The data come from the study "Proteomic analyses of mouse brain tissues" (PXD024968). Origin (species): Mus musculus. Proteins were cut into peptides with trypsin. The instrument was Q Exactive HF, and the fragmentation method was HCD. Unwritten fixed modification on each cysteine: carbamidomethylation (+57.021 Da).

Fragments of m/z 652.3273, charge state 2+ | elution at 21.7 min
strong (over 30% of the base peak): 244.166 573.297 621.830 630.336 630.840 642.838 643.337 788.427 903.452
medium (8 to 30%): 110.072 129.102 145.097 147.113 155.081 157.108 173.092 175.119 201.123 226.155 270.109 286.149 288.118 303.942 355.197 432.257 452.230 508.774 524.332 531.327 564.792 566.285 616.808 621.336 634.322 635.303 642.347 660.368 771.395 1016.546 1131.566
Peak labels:
145.097,a2
155.081,b2-H2O
157.108,y1-H2O
173.092,b2
175.119,y1
270.109,b3-H2O
286.149,y2-H2O
288.118,b3
432.257,y3
452.230,y7^2+
508.774,y8^2+
531.327,y4
566.285,y9^2+
616.808,y10^2+
643.337,y5-NH3
660.368,y5
771.395,y6-NH3
788.427,y6
903.452,y7
1016.546,y8
1131.566,y9
Peptide candidates:
1. ATDLDQEVKER (prob. 99%)
Modifications: none
Molecular formula: C53H90N16O22
Calculated mass: 1302.6416 Da
Explained intensity: 52%
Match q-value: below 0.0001
Source protein: Cullin-associated NEDD8-dissociated protein 2 (Cand2, Q6ZQ73)
Position in protein: 579-589